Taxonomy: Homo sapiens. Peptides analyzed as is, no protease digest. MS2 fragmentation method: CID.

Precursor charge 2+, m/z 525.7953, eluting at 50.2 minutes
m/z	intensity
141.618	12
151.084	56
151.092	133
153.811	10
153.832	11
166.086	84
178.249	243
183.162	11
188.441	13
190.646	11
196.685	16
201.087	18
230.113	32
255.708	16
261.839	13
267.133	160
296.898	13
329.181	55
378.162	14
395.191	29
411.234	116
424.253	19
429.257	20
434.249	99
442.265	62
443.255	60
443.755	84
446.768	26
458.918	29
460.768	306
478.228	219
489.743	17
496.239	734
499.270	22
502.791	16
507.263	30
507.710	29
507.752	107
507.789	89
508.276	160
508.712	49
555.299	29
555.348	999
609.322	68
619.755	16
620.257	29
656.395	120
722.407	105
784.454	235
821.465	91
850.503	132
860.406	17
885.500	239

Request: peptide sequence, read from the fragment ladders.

The precursor ion (m/z 525.7953, charge 2+) has a neutral mass of 1049.576 Da.

y fragments, read from the C-terminus, starting with one water and one proton (19.018):
y1 166.086: +147.068 = F
y2 267.133: +101.047 = T
y3 395.191: +128.058 = Q
y4 496.239: +101.048 = T
y5 609.322: +113.083 = L/I
y6 722.407: +113.085 = L/I
y7 850.503: +128.096 = K
The gap from the last y ion to the whole peptide (MH+) is 200.08, which corresponds to a mass that would fit A + E, or C + P

b series, N-terminal residue first, counted from a proton (1.007):
b2 201.087: +200.080 = a mass that would fit A + E, or C + P
b3 329.181: +128.094 = K
b4 442.265: +113.084 = L/I
b5 555.348: +113.083 = L/I
b6 656.395: +101.047 = T
b7 784.454: +128.059 = Q
b8 885.500: +101.046 = T
Last b -> MH+ - H2O (whole peptide): 147.07 = F

Sequence with mass gaps: [gap 200.080]KLLTQTF. L = Leu or Ile.

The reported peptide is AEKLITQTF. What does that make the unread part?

AE accounts for the 200.080 gap (calc. 200.080).
Peptide mass: 1049.576 Da (calculated).

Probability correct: 99%
Ion assignments: y1 at 166.09; b2 at 201.09; internal-TQ at 230.11; y2 at 267.13; b3 at 329.18; y3-NH3 at 378.16; y3 at 395.19; b4-H2O at 424.25; b8-H2O²⁺ at 434.25; b4 at 442.27; b8²⁺ at 443.26; y4-H2O at 478.23; y4 at 496.24; b5 at 555.35; y5 at 609.32; b6 at 656.40; y6 at 722.41; b7 at 784.45; y7 at 850.50; b8 at 885.50